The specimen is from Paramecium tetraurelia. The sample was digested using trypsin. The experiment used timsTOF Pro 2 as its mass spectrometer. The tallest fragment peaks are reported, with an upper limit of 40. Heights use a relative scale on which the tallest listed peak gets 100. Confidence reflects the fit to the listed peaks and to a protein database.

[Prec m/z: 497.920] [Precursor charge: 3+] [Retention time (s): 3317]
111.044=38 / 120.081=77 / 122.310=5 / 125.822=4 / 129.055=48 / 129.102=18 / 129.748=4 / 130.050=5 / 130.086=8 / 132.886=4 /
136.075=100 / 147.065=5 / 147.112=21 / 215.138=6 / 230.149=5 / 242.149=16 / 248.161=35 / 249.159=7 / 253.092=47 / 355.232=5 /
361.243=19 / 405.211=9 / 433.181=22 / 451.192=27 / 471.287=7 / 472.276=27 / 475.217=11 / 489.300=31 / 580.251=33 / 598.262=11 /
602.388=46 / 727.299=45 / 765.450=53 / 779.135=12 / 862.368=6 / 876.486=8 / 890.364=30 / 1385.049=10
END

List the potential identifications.
DHPTFEYLQLTK (high)

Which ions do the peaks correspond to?
120.081 = F immonium, 129.102 = y1-18, 130.086 = y1-17, 136.075 = Y immonium, 147.112 = y1, 215.138 = internal LT, 230.149 = y2-18, 242.149 = internal LQ, 248.161 = y2, 253.092 = b2, 355.232 = internal LQL, 361.243 = y3, 405.211 = internal YLQ, 433.181 = b4-18, 451.192 = b4, 471.287 = y4-18, 472.276 = y4-17, 475.217 = internal PTFE, 489.300 = y4, 580.251 = b5-18, 598.262 = b5, 602.388 = y5, 727.299 = b6, 765.450 = y6, 862.368 = a7, 876.486 = y7-18, 890.364 = b7

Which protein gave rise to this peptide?
Uncharacterized protein (GSPATT00024240001, A0E895), residues 377 to 388 (other genes whose proteins hold it: 3).